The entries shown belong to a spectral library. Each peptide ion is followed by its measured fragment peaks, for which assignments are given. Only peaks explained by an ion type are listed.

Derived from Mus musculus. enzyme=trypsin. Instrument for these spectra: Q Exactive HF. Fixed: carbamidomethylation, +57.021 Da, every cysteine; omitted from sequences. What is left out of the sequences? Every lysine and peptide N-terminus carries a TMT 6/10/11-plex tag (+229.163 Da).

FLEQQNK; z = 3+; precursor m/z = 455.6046
-----
m/z: 747.4255 | h: 5 | assignment: b4+
m/z: 729.4153 | h: 4 | assignment: b4-H2O+
m/z: 719.4285 | h: 3 | assignment: a4+
m/z: 619.3668 | h: 36 | assignment: b3+
m/z: 618.3800 | h: 10 | assignment: y3+
m/z: 601.3517 | h: 12 | assignment: b3-H2O+
m/z: 591.3718 | h: 11 | assignment: a3+
m/z: 490.3223 | h: 86 | assignment: b2+
m/z: 473.2928 | h: 10 | assignment: y2-NH3+
m/z: 462.3285 | h: 15 | assignment: a2+
m/z: 377.2391 | h: 88 | assignment: b1+
m/z: 376.2765 | h: 35 | assignment: y1+
m/z: 349.2442 | h: 27 | assignment: a1+
m/z: 230.1706 | h: 100 | assignment: cleaved tag
m/z: 120.0814 | h: 3 | assignment: imm. F
m/z: 102.0556 | h: 14 | assignment: imm. E
m/z: 101.0716 | h: 18 | assignment: imm. Q
-----
Estimated probability: 0.98

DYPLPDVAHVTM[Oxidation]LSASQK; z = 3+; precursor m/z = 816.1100
-----
m/z: 1145.6819 | h: 6 | assignment: y9-CH4SO+
m/z: 1100.5859 | h: 38 | assignment: b8+
m/z: 1046.6063 | h: 23 | assignment: y8-CH4SO+
m/z: 1029.5470 | h: 18 | assignment: b7+
m/z: 945.5598 | h: 10 | assignment: y7-CH4SO+
m/z: 930.4797 | h: 44 | assignment: b6+
m/z: 862.5223 | h: 10 | assignment: y6+
m/z: 749.4376 | h: 18 | assignment: y5+
m/z: 718.3987 | h: 48 | assignment: b4+
m/z: 690.4029 | h: 10 | assignment: a4+
m/z: 662.4058 | h: 15 | assignment: y4+
m/z: 619.3229 | h: 9 | assignment: b9++
m/z: 605.3154 | h: 13 | assignment: b3+
m/z: 591.3680 | h: 17 | assignment: y3+
m/z: 508.2618 | h: 24 | assignment: b2+
m/z: 504.3358 | h: 7 | assignment: y2+
m/z: 480.2668 | h: 10 | assignment: a2+
m/z: 376.2764 | h: 37 | assignment: y1+
m/z: 345.1976 | h: 21 | assignment: b1+
m/z: 312.1556 | h: 8 | assignment: internal PDV
m/z: 308.1725 | h: 5 | assignment: internal VAH
m/z: 237.1350 | h: 9 | assignment: internal HV
m/z: 230.1706 | h: 62 | assignment: cleaved tag
m/z: 213.0875 | h: 20 | assignment: internal PD
m/z: 209.1402 | h: 9 | assignment: internal HV-CO
m/z: 209.1038 | h: 6 | assignment: internal AH
m/z: 185.0922 | h: 6 | assignment: internal PD-CO
m/z: 181.1087 | h: 5 | assignment: internal AH-CO
m/z: 136.0761 | h: 10 | assignment: imm. Y
m/z: 110.0719 | h: 100 | assignment: imm. H
m/z: 101.0716 | h: 5 | assignment: imm. Q
-----
Estimated probability: 0.99

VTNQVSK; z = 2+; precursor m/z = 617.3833
-----
m/z: 905.5283 | h: 12 | assignment: y6+
m/z: 804.4781 | h: 5 | assignment: y5+
m/z: 771.4593 | h: 6 | assignment: b5+
m/z: 743.4645 | h: 4 | assignment: a5+
m/z: 690.4371 | h: 4 | assignment: y4+
m/z: 672.3881 | h: 20 | assignment: b4+
m/z: 644.3950 | h: 8 | assignment: a4+
m/z: 562.3772 | h: 10 | assignment: y3+
m/z: 544.3306 | h: 15 | assignment: b3+
m/z: 463.3085 | h: 22 | assignment: y2+
m/z: 430.2885 | h: 8 | assignment: b2+
m/z: 376.2762 | h: 13 | assignment: y1+
m/z: 344.1567 | h: 5 | assignment: internal TNQ
m/z: 329.2388 | h: 17 | assignment: b1+
m/z: 301.2440 | h: 31 | assignment: a1+
m/z: 230.1705 | h: 100 | assignment: cleaved tag
-----
Estimated probability: 0.99

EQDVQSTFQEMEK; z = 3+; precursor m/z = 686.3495
-----
m/z: 1017.5081 | h: 4 | assignment: b7+
m/z: 999.4962 | h: 11 | assignment: b7-H2O+
m/z: 916.4564 | h: 7 | assignment: b6+
m/z: 898.4482 | h: 10 | assignment: b6-H2O+
m/z: 893.4609 | h: 5 | assignment: y5+
m/z: 876.4359 | h: 8 | assignment: y5-NH3+
m/z: 829.4265 | h: 20 | assignment: b5+
m/z: 801.4319 | h: 5 | assignment: a5+
m/z: 765.4030 | h: 15 | assignment: y4+
m/z: 747.3929 | h: 4 | assignment: y4-H2O+
m/z: 701.3680 | h: 38 | assignment: b4+
m/z: 673.3732 | h: 4 | assignment: a4+
m/z: 636.3601 | h: 24 | assignment: y3+
m/z: 602.2994 | h: 100 | assignment: b3+
m/z: 505.3193 | h: 28 | assignment: y2+
m/z: 487.3087 | h: 5 | assignment: y2-H2O+
m/z: 487.2717 | h: 9 | assignment: b2+
m/z: 376.2762 | h: 35 | assignment: y1+
m/z: 359.2132 | h: 9 | assignment: b1+
m/z: 331.2180 | h: 3 | assignment: a1+
m/z: 276.1348 | h: 5 | assignment: internal FQ
m/z: 258.1086 | h: 4 | assignment: internal QE
m/z: 240.0981 | h: 3 | assignment: internal QE-H2O
m/z: 230.1705 | h: 35 | assignment: cleaved tag
m/z: 120.0812 | h: 57 | assignment: imm. F
m/z: 104.0535 | h: 4 | assignment: imm. M
m/z: 102.0557 | h: 3 | assignment: imm. E
m/z: 101.0716 | h: 14 | assignment: imm. Q
-----
Estimated probability: 0.99